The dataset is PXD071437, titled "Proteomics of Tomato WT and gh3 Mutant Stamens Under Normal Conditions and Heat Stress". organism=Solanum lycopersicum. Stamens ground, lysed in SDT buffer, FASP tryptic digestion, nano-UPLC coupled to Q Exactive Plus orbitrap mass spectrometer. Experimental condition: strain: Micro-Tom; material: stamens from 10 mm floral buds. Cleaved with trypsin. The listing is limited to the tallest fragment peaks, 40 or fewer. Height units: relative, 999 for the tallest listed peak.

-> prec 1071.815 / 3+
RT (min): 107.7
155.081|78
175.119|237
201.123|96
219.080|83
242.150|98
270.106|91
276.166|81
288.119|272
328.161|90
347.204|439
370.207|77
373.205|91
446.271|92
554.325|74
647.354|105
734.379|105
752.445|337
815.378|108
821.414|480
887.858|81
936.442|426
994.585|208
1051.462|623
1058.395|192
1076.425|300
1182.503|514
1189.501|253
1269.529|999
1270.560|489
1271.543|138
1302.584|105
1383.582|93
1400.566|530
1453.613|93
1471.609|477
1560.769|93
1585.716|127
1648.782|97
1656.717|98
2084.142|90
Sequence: ATDLMDDENALLQQALAMSMDDSSSNVATR
ID confidence: 0.99
Modifications: none; Formula: C128H213N37O53S3; Theoretical neutral mass: 3212.4272 Da; Species: Solanum lycopersicum; Residues the ladder does not order: A1-D3, L4-A10, Q13-L16, S24-N26
Assignments: 1269.529 is y12; 1051.462 is y10; 1400.566 is y13; 1182.503 is y11; 821.414 is y8; 1471.609 is y14; 347.204 is y3; 936.442 is y9; 1076.425 is b10; 288.119 is b3; 1189.501 is b11; 175.119 is y1; 734.379 is y7; 1302.584 is b12; 242.150 is int. LQ; 1453.613 is y14-H2O; 446.271 is y4; 270.106 is b3-H2O; 328.161 is int. QQA; 219.080 is int. MS; 276.166 is y2; 155.081 is b2-H2O; 370.207 is int. LQQ